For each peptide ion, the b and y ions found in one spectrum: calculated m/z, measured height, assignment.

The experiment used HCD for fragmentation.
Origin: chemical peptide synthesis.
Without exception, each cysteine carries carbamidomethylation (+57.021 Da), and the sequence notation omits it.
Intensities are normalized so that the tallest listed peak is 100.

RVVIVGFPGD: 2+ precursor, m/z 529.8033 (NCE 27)
m/z: 925.562 | height: 0.5 | ion: b9+; m/z: 771.488 | height: 65.4 | ion: b7+; m/z: 704.361 | height: 0.2 | ion: y7+
m/z: 624.419 | height: 9.6 | ion: b6+; m/z: 591.277 | height: 0.7 | ion: y6+; m/z: 567.398 | height: 6.1 | ion: b5+
m/z: 492.209 | height: 0.7 | ion: y5+; m/z: 468.329 | height: 2.8 | ion: b4+; m/z: 463.285 | height: 0.2 | ion: b9++
m/z: 435.187 | height: 1.9 | ion: y4+; m/z: 434.774 | height: 0.6 | ion: b8++; m/z: 386.247 | height: 1.8 | ion: b7++
m/z: 355.245 | height: 0.9 | ion: b3+; m/z: 312.713 | height: 1.5 | ion: b6++; m/z: 288.119 | height: 100.0 | ion: y3+
m/z: 284.202 | height: 0.5 | ion: b5++; m/z: 256.177 | height: 0.2 | ion: b2+; m/z: 191.066 | height: 0.5 | ion: y2+
m/z: 134.045 | height: 0.7 | ion: y1+

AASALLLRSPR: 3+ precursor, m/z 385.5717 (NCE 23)
m/z: 542.335 | height: 21.5 | ion: y10++; m/z: 515.305 | height: 0.1 | ion: y4+; m/z: 506.817 | height: 100.0 | ion: y9++
m/z: 463.301 | height: 9.7 | ion: y8++; m/z: 427.782 | height: 7.4 | ion: y7++; m/z: 414.235 | height: 0.1 | ion: b5+
m/z: 371.240 | height: 2.4 | ion: y6++; m/z: 359.204 | height: 0.5 | ion: y3+; m/z: 314.698 | height: 0.6 | ion: y5++
m/z: 301.151 | height: 0.1 | ion: b4+; m/z: 230.114 | height: 1.0 | ion: b3+; m/z: 175.119 | height: 0.3 | ion: y1+
m/z: 143.081 | height: 9.1 | ion: b2+

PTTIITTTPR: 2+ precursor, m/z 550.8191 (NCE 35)
m/z: 1003.578 | height: 26.8 | ion: y9+; m/z: 902.531 | height: 41.3 | ion: y8+; m/z: 801.483 | height: 31.9 | ion: y7+
m/z: 688.399 | height: 100.0 | ion: y6+; m/z: 575.315 | height: 49.5 | ion: y5+; m/z: 474.267 | height: 12.7 | ion: y4+
m/z: 413.239 | height: 11.2 | ion: b4+; m/z: 300.155 | height: 24.0 | ion: b3+; m/z: 272.172 | height: 26.7 | ion: y2+
m/z: 199.108 | height: 36.4 | ion: b2+; m/z: 175.119 | height: 55.5 | ion: y1+